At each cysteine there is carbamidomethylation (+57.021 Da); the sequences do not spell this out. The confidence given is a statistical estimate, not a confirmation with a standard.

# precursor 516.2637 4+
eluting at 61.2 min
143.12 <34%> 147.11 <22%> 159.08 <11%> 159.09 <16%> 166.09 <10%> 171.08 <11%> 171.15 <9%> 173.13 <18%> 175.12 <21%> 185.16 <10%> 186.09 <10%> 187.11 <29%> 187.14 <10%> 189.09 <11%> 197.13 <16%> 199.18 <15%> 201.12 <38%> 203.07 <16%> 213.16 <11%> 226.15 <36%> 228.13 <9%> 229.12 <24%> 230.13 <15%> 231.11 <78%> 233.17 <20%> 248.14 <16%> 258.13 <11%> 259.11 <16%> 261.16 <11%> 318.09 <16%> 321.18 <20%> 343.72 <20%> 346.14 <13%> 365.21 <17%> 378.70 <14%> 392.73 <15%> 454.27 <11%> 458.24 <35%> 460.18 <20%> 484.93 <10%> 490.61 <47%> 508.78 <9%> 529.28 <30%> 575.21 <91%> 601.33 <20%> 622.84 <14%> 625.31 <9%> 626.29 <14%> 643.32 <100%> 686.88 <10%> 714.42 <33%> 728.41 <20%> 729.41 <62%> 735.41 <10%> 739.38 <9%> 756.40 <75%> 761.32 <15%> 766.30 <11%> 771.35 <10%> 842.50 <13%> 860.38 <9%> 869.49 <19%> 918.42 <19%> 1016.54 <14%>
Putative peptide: QFSDDPKVEFLLNAHSSK (99%)
Formula: C92H140N24O30 | Mass error: +4.3 ppm | Matched intensity: 61% | Backbone bonds with an ion: 11 of 17 | From protein: Collagen alpha-3(VI) chain (COL6A3, P12111) | Location: 1275-1292 | Precursor neutral mass: 2061.026 Da
Interpreted peaks: 643.32: y6, 575.21: b5-H2O, 756.40: y7, 490.61: y13³⁺, 201.12: internal-VE-CO, 226.15: internal-PK, 458.24: y4, 714.42: internal-PKVEFL, 529.28: y5, 229.12: internal-VE, 147.11: y1, 321.18: y3, 233.17: internal-FL-CO, 601.33: internal-PKVEF, 460.18: b4-H2O, 869.49: y8, 318.09: internal-SDD, 248.14: a2, 203.07: internal-SD, 259.11: b2-NH3, 1016.54: y9, 378.70: y7²⁺, 626.29: y6-NH3, 622.84: y11²⁺, 346.14: b3-NH3, 258.13: b2-H2O, 454.27: internal-PKVE, 261.16: internal-FL, 686.88: y12²⁺, 735.41: y13²⁺, 625.31: y6-H2O, 228.13: internal-LN, 508.78: y9²⁺, 739.38: y7-NH3

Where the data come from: Sample origin: Homo sapiens. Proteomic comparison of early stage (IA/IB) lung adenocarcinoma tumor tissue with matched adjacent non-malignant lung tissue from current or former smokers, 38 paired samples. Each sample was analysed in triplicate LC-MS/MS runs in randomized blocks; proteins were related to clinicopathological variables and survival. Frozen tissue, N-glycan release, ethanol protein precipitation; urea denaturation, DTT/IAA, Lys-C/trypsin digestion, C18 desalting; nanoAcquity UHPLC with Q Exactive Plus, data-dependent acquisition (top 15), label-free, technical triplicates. The peptide ions were fragmented by HCD.